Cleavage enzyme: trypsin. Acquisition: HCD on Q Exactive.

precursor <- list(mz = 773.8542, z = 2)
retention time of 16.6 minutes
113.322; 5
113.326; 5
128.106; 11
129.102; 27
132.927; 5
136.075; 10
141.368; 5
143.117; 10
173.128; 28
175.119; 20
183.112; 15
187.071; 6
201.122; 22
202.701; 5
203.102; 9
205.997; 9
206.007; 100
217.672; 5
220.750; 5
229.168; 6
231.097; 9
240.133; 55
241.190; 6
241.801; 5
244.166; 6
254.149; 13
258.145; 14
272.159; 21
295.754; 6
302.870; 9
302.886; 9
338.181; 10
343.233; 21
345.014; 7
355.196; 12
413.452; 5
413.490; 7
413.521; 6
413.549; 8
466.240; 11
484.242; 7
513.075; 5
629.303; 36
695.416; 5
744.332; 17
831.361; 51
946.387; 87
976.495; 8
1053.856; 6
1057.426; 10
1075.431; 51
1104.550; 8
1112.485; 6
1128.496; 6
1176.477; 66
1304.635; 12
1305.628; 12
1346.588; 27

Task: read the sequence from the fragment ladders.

Precursor m/z 773.8542 at 2+ works out to 1545.694 Da neutral mass.

y series (read from the C-terminus; start 19.018, water plus a proton):
y1 175.119: +156.101 = R
y2 338.181: +163.062 = Y
y3 466.240: +128.059 = Q
y4 629.303: +163.063 = Y
y5 744.332: +115.029 = D
y6 831.361: +87.029 = S
y7 946.387: +115.026 = possibly D
y8 1075.431: +129.044 = E
y9 1176.477: +101.046 = T
y11 1346.588: +170.111 = a gap consistent with A + V, or G + L/I
From the last y ion to the intact peptide (MH+): 200.11 = a gap consistent with L/I + S, or T + V

b-ion ladder, read starting at the N-terminus, from a single proton (1.007):
b2 201.122: +200.115 = a gap consistent with L/I + S, or T + V
b3 258.145: +57.023 = G

From b 258.145, y 1176.477 and the neutral mass: 113.09 = L/I

Putting the steps together: [gap 200.115]GLTE[gap 115.026]SDYQYR. This is not a full sequence. Leu and Ile weigh the same, so both are written L.

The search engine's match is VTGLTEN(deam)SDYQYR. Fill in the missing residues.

200.115: VT, 200.116 by calculation
115.026: N(deam), 115.027 by calculation
Peptide mass: 1545.695 Da (calculated).

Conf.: firm, 99%
Peak assignments:
175.119 y1
338.181 y2
466.240 y3
629.303 y4
744.332 y5
831.361 y6
946.387 y7
1075.431 y8
1176.477 y9
1346.588 y11
201.122 b2
258.145 b3
1057.426 y8-H2O
183.112 b2-H2O
240.133 b3-H2O
173.128 a2
203.102 internal-TE-CO
231.097 internal-TE
254.149 internal-TGL-H2O
272.159 internal-TGL
136.075 imm Y